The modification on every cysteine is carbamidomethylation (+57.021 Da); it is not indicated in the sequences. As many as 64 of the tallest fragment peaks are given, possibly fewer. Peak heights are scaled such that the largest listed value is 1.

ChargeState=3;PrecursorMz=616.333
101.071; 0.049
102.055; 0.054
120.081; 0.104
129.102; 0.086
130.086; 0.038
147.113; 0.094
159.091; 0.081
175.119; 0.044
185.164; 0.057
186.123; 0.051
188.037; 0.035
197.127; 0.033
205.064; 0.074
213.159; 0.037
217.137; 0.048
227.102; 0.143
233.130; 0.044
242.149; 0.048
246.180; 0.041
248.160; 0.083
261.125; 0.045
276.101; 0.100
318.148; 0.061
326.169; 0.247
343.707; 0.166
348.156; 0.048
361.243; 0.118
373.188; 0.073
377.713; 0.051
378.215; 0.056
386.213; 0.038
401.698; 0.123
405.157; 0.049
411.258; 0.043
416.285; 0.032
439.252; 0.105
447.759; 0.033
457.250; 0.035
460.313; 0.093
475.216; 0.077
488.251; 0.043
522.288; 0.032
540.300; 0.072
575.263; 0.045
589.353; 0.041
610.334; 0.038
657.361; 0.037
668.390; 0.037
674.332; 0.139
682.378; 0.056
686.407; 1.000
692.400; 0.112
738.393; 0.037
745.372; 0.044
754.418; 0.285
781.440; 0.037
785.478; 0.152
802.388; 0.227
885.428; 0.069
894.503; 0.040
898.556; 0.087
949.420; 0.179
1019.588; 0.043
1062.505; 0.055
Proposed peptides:
* WAM[Oxidation]LGVAGM[Oxidation]LVPEVLTK (99%)
Theoretical neutral mass: 1845.9733 Da | Explained intensity: 71% | Precursor neutral mass: 1845.977 Da
Fragment ions:
- 102.055: imm(E)
- 129.102: y1-H2O
- 130.086: y1-NH3
- 147.113: y1
- 159.091: imm(W)
- 185.164: int(LV-CO)
- 197.127: int(VP)
- 205.064: int(GM[Oxidation])
- 213.159: int(LV)
- 227.102: int(PE)
- 233.130: int(M[Oxidation]L-CO)
- 248.160: y2
- 261.125: int(M[Oxidation]L)
- 276.101: int(AGM[Oxidation])
- 318.148: int(M[Oxidation]LG)
- 326.169: int(VPE)
- 343.707: y6(2+)
- 361.243: y3
- 405.157: b3
- 439.252: int(LVPE)
- 457.250: int(M[Oxidation]LVP)
- 460.313: y4
- 540.300: int(PEVLT)
- 575.263: b5
- 589.353: y5
- 610.334: precursor-H2O(3+)
- 668.390: y6-H2O
- 674.332: b6
- 686.407: y6
- 738.393: b8-CH4SO
- 745.372: b7
- 785.478: y7
- 802.388: b8
- 885.428: b9-CH4SO
- 898.556: y8
- 949.420: b9
- 1062.505: b10

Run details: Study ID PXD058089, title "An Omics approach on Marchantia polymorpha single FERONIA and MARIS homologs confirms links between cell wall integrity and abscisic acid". The sample analysed here came from Marchantia polymorpha. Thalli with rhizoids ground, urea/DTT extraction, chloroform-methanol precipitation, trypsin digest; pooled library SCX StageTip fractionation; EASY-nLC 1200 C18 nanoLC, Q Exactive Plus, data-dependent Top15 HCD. Proteins were cut into peptides with trypsin. The instrument in this experiment was Q Exactive Plus; ions were fragmented by HCD.